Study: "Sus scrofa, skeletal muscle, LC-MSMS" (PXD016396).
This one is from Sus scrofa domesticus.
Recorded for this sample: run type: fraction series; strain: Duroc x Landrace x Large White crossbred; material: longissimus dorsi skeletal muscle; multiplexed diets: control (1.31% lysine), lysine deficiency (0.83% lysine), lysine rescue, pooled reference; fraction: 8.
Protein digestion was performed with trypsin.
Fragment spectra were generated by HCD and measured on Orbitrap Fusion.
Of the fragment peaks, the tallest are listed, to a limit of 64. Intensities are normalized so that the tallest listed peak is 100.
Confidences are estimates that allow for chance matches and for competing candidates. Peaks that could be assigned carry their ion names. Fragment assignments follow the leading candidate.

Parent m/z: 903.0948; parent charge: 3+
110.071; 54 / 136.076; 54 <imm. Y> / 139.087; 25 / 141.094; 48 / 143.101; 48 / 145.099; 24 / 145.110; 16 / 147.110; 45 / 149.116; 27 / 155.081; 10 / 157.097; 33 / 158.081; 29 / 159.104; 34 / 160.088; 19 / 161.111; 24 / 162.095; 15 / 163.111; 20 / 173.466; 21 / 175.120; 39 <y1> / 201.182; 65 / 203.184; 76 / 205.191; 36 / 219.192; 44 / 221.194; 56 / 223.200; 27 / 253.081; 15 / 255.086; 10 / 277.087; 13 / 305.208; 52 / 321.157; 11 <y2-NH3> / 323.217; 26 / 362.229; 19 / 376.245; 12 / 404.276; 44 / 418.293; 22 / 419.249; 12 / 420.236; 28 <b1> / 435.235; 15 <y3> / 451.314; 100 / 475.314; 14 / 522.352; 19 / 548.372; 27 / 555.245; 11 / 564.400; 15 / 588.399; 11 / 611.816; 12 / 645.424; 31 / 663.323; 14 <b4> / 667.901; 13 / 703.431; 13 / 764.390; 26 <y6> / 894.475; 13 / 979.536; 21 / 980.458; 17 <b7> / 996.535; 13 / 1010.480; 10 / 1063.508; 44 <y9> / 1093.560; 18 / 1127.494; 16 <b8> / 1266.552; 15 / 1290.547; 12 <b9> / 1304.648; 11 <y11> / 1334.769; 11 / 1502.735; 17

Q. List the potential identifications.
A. [iTRAQ8plex]-N[Deamidated]GGETSEM[Oxidation]YLIQPSDSIEPYR
Conf.: 0.98

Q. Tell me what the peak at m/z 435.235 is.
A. m/z 435.235 corresponds to y3, i.e. the last 3 residues (PYR), charge 1+.

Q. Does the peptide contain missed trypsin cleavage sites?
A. Count: 0.

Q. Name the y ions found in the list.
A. y1, y3, y6, y9 and y11.

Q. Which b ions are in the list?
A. b1, b4, b7, b8 and b9.